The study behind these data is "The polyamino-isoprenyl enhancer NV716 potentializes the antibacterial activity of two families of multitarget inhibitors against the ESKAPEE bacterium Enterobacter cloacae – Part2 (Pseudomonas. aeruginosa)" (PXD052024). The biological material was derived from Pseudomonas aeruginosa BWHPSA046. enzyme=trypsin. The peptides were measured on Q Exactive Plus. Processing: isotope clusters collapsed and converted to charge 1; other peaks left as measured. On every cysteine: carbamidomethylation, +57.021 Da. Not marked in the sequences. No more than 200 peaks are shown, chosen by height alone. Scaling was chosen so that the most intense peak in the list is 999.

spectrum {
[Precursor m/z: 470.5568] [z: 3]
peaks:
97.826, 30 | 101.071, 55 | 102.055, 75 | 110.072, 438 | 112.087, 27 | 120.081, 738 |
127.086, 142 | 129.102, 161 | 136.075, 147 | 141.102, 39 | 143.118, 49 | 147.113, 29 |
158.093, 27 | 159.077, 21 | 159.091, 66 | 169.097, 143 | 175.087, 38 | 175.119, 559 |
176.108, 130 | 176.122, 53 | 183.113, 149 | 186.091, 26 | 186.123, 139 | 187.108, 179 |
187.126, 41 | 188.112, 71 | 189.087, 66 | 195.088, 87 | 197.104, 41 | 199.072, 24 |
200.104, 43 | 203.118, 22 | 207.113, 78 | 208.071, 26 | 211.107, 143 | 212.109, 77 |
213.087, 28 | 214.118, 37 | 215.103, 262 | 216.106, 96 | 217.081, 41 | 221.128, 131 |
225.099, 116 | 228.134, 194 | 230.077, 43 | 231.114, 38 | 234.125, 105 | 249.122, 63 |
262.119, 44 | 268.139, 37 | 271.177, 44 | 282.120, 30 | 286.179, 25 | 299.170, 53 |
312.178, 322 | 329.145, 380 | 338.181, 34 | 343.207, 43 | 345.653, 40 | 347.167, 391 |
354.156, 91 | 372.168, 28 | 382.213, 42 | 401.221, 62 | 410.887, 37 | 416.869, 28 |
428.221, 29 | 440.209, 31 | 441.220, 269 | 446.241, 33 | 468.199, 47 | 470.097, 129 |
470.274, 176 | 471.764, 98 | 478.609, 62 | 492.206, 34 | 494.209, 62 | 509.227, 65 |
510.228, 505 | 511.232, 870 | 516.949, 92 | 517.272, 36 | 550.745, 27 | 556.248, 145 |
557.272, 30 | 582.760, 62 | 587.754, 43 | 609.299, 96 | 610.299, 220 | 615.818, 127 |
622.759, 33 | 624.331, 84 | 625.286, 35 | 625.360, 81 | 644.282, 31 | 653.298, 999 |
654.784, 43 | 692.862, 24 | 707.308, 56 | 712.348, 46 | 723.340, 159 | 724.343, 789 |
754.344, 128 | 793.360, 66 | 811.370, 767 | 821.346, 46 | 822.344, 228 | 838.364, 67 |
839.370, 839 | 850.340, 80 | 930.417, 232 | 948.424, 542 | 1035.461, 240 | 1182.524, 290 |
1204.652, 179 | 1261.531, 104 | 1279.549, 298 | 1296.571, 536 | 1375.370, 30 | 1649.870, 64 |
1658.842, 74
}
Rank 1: LNFSHGTPDEHR
Estimated confidence: confident
Modifications: none
Molecular formula: C60H88N20O20
Monoisotopic mass: 1408.6484 Da
Error: +0.1 ppm
Cleavages seen: 11 of 11
Protein match: Pyruvate kinase (pyk, A0A069PYA5)
Assigned peaks: 102.055 (imm E), 110.072 (imm H), 112.087 (imm R-17), 120.081 (imm F), 158.093 (y1-17), 159.077 (internal GT), 175.119 (y1), 176.122 (y1 iso1), 195.088 (internal HG), 197.104 (internal SH-28), 211.107 (b2-17), 213.087 (internal PD), 225.099 (internal SH), 228.134 (b2), 234.125 (internal NF-28), 262.119 (internal NF), 282.120 (internal SHG), 312.178 (y2), 354.156 (internal FSH-18), 372.168 (internal FSH), 441.220 (y3), 509.227 (y9-18(2+)), 556.248 (y4), 582.760 (y10-18(2+)), 653.298 (y5), 754.344 (y6), 793.360 (y7-18), 811.370 (y7), 930.417 (y8-18), 948.424 (y8), 1035.461 (y9), 1182.524 (y10), 1279.549 (y11-17), 1296.571 (y11)